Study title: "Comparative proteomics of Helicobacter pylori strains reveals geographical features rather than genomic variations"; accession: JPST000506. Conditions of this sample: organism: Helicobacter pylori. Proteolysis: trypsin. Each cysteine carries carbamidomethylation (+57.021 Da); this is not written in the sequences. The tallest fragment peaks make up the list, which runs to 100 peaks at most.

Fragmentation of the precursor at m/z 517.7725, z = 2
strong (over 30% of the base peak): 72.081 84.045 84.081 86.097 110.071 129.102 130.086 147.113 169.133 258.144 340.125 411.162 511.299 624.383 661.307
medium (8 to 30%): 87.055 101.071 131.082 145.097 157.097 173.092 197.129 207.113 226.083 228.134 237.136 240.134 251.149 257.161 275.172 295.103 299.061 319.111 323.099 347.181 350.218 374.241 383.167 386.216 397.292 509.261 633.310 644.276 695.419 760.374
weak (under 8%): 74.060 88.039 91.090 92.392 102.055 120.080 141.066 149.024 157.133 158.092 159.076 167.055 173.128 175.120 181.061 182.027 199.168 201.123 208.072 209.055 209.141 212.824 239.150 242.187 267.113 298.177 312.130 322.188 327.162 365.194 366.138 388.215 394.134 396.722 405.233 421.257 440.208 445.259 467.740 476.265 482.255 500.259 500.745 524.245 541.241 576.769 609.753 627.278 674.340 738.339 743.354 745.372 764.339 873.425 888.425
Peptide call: (-17.03)-QNNALHVQK
Probability: 0.99
PTMs: cyclisation to pyroglutamate on the N-terminus; Elemental formula: C44H71N15O14; Monoisotopic mass: 1033.5305 Da; Share of listed intensity explained: 72%; Protein: Protein-L-isoaspartate O-methyltransferase (pcm, A0AAE7DVS3)
Fragment annotation: 147.113 (y1) | 275.172 (y2) | 374.241 (y3) | 511.299 (y4) | 624.383 (y5) | 695.419 (y6) | 405.233 (y7++) | 226.083 (b2) | 340.125 (b3) | 411.162 (b4) | 524.245 (b5) | 661.307 (b6) | 760.374 (b7) | 888.425 (b8) | 129.102 (y1-H2O) | 130.086 (y1-NH3) | 257.161 (y2-H2O) | 258.144 (y2-NH3) | 396.722 (y7-NH3++) | 208.072 (b2-H2O) | 209.055 (b2-NH3) | 323.099 (b3-NH3) | 394.134 (b4-NH3) | 644.276 (b6-NH3) | 743.354 (b7-NH3) | 84.045 (a1) | 312.130 (a3) | 383.167 (a4) | 633.310 (a6) | 509.261 (p-NH3++) | 209.141 (int HV-CO) | 228.134 (int VQ) | 237.136 (int HV) | 251.149 (int LH) | 322.188 (int ALH) | 350.218 (int LHV) | 365.194 (int HVQ) | 421.257 (int ALHV) | 72.081 (imm(V)) | 84.081 (imm(K-NH3)) | 86.097 (imm(L/I)) | 87.055 (imm(N)) | 101.071 (imm(Q)) | 110.071 (imm(H))